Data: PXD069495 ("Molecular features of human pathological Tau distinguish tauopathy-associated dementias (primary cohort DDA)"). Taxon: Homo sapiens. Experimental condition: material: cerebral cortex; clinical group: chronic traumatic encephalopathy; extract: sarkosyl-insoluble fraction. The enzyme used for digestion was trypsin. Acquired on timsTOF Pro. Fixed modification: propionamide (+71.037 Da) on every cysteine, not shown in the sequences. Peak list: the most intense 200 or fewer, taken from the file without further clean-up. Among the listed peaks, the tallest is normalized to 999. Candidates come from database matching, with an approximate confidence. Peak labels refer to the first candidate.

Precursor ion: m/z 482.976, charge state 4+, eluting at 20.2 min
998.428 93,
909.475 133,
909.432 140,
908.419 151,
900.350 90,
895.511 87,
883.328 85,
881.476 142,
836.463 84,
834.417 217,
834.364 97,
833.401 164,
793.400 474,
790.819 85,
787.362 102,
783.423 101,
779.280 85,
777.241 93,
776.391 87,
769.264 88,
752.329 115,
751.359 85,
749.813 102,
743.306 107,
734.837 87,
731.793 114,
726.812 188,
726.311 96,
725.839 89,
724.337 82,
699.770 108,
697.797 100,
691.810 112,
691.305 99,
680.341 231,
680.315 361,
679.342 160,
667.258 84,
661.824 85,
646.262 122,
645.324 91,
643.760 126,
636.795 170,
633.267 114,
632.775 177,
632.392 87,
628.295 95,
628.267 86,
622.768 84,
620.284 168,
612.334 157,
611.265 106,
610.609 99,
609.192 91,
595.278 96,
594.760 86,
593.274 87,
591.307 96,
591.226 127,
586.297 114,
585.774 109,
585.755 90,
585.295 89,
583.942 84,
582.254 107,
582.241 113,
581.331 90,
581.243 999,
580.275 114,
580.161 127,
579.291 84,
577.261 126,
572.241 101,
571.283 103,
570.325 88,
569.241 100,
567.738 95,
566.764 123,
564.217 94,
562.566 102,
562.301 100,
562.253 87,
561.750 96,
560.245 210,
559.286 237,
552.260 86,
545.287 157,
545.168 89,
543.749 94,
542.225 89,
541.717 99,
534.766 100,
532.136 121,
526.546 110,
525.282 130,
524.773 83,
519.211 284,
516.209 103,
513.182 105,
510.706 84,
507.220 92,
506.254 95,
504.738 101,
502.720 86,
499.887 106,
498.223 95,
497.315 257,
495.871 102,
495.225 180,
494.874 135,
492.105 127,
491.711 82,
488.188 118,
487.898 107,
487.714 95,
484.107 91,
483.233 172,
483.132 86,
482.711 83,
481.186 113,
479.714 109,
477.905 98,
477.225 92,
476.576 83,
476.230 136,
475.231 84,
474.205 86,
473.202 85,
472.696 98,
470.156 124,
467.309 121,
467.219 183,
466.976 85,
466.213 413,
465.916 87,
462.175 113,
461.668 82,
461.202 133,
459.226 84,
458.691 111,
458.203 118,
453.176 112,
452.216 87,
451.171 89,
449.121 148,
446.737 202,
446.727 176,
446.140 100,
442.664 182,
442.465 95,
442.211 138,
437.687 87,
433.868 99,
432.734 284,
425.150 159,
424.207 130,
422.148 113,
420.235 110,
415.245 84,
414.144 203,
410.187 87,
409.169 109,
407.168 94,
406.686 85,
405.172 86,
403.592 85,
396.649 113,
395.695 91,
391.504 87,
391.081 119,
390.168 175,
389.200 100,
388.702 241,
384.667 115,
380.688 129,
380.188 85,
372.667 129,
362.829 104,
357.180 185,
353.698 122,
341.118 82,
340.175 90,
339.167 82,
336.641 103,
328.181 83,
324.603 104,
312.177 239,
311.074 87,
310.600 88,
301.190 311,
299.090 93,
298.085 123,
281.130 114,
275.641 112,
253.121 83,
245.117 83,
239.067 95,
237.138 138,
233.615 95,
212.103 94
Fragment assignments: 312.177 (y2 +HR); 466.213 (y4 +GN[Ammonia-loss]); 233.615 (y4^2); 581.243 (y5 +D); 680.315 (y6 +V); 793.400 (y7 +I); 908.419 (y8 +D); 566.764 (y10^2 +SH); 595.278 (y11^2 +G); 610.609 (y16^3); 237.138 (b2 +VH); 564.217 (y5-17); 502.720 (b9-17^2); 752.329 (b14-17^2); 466.976 (precursor-64^4); 467.219 (y4 isotope); 582.241 (y5 isotope)
Peptide candidates:
- VHLENM[Oxidation]GSHDIVDGN[Ammonia-loss]HR (70%)
- anything else (30%)